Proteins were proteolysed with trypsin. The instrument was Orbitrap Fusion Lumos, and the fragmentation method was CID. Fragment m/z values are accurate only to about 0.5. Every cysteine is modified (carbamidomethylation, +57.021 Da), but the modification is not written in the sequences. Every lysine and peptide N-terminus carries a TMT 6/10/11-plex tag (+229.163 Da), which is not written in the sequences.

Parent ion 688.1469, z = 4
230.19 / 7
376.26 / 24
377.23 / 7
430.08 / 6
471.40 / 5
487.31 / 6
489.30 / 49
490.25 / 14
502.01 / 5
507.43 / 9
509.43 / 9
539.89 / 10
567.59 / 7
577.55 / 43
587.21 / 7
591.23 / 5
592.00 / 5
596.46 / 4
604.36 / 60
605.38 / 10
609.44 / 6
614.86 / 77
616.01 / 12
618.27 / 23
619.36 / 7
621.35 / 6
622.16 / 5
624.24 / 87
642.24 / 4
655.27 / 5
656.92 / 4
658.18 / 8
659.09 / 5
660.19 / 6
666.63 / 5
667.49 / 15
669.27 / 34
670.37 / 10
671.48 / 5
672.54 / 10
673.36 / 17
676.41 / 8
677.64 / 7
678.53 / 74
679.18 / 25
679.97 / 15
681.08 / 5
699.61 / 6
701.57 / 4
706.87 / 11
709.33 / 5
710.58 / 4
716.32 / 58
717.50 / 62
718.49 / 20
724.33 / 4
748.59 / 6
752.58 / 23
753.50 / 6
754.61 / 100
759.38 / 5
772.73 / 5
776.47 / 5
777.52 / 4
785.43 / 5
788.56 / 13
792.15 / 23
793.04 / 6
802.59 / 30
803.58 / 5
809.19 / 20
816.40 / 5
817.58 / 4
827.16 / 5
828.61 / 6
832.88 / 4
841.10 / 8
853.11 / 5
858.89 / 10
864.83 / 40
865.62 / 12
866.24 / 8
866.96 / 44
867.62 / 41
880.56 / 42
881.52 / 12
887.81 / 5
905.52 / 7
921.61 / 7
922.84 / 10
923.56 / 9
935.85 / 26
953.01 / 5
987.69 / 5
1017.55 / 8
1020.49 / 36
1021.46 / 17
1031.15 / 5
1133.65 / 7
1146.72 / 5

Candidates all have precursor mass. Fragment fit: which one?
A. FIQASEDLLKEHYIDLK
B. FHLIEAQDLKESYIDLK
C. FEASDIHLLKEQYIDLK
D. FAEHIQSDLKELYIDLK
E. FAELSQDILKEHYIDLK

Final answer: A, FIQASEDLLKEHYIDLK. Totals of matched b and y ions: 32 for A, 18 for B, 16 for C, 16 for D and 30 for E.

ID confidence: 99%
Interpreted peaks:
376.26,y1
489.30,y2
604.36,y3
717.50,y4
880.56,y5
1017.55,y6
509.43,y6^2+
1146.72,y7
752.58,y8^2+
809.19,y9^2+
539.89,y9^3+
577.55,y10^3+
922.84,y11^2+
987.69,y12^2+
1031.15,y13^2+
618.27,b3
776.47,b5
905.52,b6
1020.49,b7
1133.65,b8
802.59,b10^2+
866.96,b11^2+
935.85,b12^2+
678.53,b13^3+
716.32,b14^3+
759.38,b5-NH3
614.86,b9-H2O^2+
624.24,b9^2+ or b12^3+
792.15,b16^3+ or y16^3+
605.38,y3 isotope
619.36,b3 isotope
718.49,y4 isotope
881.52,y5 isotope
1021.46,b7 isotope